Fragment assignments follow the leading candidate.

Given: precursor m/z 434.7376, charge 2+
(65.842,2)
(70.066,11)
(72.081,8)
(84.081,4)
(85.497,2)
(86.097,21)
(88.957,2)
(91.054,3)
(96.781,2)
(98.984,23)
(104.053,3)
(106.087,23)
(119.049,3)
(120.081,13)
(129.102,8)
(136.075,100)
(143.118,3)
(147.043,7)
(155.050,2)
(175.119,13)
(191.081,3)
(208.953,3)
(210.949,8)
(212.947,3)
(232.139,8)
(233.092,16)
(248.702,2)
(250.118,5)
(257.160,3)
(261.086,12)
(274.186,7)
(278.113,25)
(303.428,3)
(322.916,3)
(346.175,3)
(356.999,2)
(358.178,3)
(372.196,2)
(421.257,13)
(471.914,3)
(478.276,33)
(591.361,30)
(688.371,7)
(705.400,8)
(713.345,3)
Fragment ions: y1 +R at 175.119, y2 +V at 274.186, y3 +F at 421.257, y4 +G at 478.276, y5 +L at 591.361, y6 +N at 705.400, b2 +YN at 278.113, y2-NH3 at 257.160, y6-NH3 at 688.371, b2-NH3 at 261.086, a2 at 250.118, imm(V) at 72.081, imm(L/I) at 86.097, imm(F) at 120.081, imm(Y) at 136.075
Sequence: YNLGFVR, 99%
Modified residues: none
Precursor mass error: +0.4 ppm
Explained intensity: 65%
Protein match: Octanoyltransferase LipM (lipM, A0ABN3ZFJ4)
Precursor neutral mass: 867.461 Da
Stretches of unproven order: none

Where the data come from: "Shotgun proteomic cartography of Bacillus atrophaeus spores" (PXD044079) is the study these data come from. Source species: Bacillus atrophaeus ATCC 9372. Recorded for this sample: strain: ATCC 9372; material: spores; extract: SDS-PAGE single band, trypsin digest. Proteolytic enzyme: trypsin. The peptides were measured on Q Exactive HF.